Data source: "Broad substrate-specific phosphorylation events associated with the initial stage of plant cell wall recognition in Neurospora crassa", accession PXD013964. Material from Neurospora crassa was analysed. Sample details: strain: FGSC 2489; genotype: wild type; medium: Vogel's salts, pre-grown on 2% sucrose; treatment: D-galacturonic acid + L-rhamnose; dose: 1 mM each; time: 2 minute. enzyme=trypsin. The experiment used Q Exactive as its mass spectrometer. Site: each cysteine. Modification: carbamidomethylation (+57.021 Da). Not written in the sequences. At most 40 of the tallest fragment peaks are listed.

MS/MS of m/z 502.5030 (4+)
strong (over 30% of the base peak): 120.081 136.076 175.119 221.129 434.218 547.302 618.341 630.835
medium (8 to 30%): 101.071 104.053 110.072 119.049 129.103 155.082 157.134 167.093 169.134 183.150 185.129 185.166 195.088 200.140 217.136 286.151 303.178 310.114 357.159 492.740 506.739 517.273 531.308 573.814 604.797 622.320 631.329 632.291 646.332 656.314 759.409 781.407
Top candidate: GHDAKFPGMAITYALMQR - 99%
Elemental formula: C89H139N25O24S2 | Theoretical neutral mass: 2005.9866 Da | Precursor error: -1.9 ppm | Share of listed intensity explained: 67% | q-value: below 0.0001 | From protein: fumarate reductase (NADH) (NCU02580, Q7SHN7) | Protein positions: 124-141 | Measured neutral mass: 2005.983 Da | Residues the ladder does not order: G1-H2, A4-F6, P7-A10, I11-T12
Peak assignments:
  101.071 immonium Q
  104.053 immonium M
  110.072 immonium H
  120.081 immonium F
  136.076 immonium Y
  155.082 internal PG
  157.134 internal AI-CO
  167.093 a2
  175.119 y1
  185.129 internal AI
  195.088 b2
  200.140 internal AK
  286.151 y2-NH3
  303.178 y2
  310.114 b3
  357.159 internal PGMA
  434.218 y3
  506.739 b10^2
  547.302 y4
  604.797 b12-H2O^2
  618.341 y5
  656.314 b6
  781.407 y6